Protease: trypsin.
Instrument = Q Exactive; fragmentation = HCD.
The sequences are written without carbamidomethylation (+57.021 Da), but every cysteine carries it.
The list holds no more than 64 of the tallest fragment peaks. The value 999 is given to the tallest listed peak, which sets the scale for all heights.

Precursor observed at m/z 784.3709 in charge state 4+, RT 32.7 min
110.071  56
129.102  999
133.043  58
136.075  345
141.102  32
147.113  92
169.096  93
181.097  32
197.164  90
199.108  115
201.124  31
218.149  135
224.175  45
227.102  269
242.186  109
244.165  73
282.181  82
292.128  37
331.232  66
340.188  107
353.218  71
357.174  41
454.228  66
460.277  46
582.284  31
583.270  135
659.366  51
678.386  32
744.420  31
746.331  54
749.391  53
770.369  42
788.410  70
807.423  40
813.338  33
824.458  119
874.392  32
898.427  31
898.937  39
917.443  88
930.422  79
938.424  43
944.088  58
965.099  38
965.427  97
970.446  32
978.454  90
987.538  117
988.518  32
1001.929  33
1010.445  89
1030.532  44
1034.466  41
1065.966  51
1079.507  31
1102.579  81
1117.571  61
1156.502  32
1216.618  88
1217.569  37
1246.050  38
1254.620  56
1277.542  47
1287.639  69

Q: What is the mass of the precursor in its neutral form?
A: Taking the proton mass 1.00728 off the m/z and then multiplying by 4 gives 3133.454 Da.

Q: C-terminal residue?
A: K (lysine).

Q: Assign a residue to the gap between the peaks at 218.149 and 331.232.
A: Measured gap 113.083 versus residue mass 113.084: a match to leucine or isoleucine (L/I).

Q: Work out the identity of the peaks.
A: 147.113 y1 +K, 218.149 y2 +A, 331.232 y3 +I, 460.277 y4 +E, 659.366 y6 +AQ, 788.410 y7 +E, 917.443 y8 +E, 1030.532 y9 +L, 1117.571 y10 +S, 1254.620 y11 +H, 930.422 y16(2+), 1010.445 y17(2+) +C, 1277.542 y21(2+), 965.099 y24(3+) +PEL, 242.186 b2 +KI, 824.458 b7, 129.102 y1-18, 201.124 y2-17, 898.427 y16-64(2+), 1001.929 y17-17(2+), 1065.966 y18-17(2+), 224.175 b2-18, 282.181 b5-18(2+), 678.386 b6-17, 807.423 b7-17, 340.188 internal-IPE, 357.174 internal-ELN, 454.228 internal-PELN, 583.270 internal-PELNE, 746.331 internal-PELNEY, 110.071 Imm-H, 133.043 Imm-C(cam), 136.075 Imm-Y, 965.427 y24(3+)+i

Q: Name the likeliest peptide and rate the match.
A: KIPELNEYQCGTYHM(ox)HSLEEAQEIAK, 99%

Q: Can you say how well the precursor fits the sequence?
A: Since the calculated m/z is 784.3694, the error works out to +1.9 ppm.